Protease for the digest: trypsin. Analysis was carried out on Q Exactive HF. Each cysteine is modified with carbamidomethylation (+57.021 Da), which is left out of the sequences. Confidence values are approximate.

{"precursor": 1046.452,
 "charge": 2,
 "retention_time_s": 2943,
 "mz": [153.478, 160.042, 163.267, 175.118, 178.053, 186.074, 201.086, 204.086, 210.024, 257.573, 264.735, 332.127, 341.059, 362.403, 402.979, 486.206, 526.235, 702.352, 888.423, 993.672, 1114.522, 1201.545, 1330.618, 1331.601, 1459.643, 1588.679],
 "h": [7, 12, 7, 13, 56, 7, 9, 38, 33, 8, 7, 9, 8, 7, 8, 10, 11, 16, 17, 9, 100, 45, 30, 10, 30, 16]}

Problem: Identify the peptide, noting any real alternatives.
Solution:
1. EAMATEEESPEWGNQEVR | high

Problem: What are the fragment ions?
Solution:
175.118: y1
201.086: b2
332.127: b3
486.206: b5-H2O
702.352: y6
888.423: y7
1114.522: y9
1201.545: y10
1330.618: y11
1459.643: y12
1588.679: y13

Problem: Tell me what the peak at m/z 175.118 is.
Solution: At m/z 175.118: y1, corresponding to the last residue (R), charge 1+.

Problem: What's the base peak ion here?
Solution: m/z 1114.522 is y9: the last 9 residues (PEWGNQEVR), charge 1+.

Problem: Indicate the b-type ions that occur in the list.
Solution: b2 and b3.

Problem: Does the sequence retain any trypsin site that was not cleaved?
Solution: The peptide contains none.